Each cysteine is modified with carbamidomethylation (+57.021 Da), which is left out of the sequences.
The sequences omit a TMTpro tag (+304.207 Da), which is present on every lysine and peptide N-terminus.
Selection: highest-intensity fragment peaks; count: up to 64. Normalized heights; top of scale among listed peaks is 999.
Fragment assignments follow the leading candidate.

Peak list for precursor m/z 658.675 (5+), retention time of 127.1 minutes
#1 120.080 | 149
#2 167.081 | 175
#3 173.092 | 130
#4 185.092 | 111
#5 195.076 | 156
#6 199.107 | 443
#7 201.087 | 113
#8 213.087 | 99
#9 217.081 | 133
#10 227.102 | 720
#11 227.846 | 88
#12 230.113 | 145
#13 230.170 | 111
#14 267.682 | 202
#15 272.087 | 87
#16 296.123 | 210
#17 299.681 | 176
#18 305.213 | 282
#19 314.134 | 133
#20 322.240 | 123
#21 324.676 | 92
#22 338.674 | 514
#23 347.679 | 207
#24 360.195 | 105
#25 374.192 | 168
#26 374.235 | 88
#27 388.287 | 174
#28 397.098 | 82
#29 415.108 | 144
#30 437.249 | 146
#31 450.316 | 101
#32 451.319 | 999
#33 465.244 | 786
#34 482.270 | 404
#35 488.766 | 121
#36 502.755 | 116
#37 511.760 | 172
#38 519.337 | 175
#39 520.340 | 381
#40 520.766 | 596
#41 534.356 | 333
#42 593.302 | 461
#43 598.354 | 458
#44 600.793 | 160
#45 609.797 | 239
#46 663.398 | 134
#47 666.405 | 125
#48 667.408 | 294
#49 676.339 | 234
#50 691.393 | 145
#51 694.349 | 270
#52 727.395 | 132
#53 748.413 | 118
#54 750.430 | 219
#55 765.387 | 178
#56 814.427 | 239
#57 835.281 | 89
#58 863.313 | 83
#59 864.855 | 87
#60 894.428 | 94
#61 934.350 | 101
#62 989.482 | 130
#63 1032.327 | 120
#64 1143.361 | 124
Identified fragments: y1+ 451.319, y2+ 598.354, y2++ 299.681, y3+ 727.395, y4+ 814.427, y6++ 520.766, b1+ 465.244, b2+ 593.302, b3+ 694.349, b4+ 765.387, b5+ 894.428, y2-CH4SO+ 534.356, y2-CH4SO++ 267.682, y3-CH4SO+ 663.398, y4-CH4SO+ 750.430, y6-CH4SO++ 488.766, y6-H2O++ 511.760, b3-H2O+ 676.339, a1+ 437.249, internal PES-H2O 296.123, internal PES 314.134, whole tag 305.213
Potential peptides:
* CQTAEADS[+79.9663]ES[+79.9663]DHEVPEPESEM[+15.9949]K: 0.90
Chemical formula: C115[13C]14H205N29[15N]4O58P2S2
Share of listed intensity explained: 47%
Bonds covered: 10 of 21
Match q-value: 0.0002
Source protein: Condensin complex subunit 3 (NCAPG, Q9BPX3)
Measured neutral mass: 3288.339 Da
Stretches of unproven order: A6-E16, P17-E18

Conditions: This one is from Homo sapiens. Sample conditions: method: TMTpro 18-plex, Orbitrap HCD MS2. Proteolysis was carried out with trypsin. MS/MS fragmentation: HCD.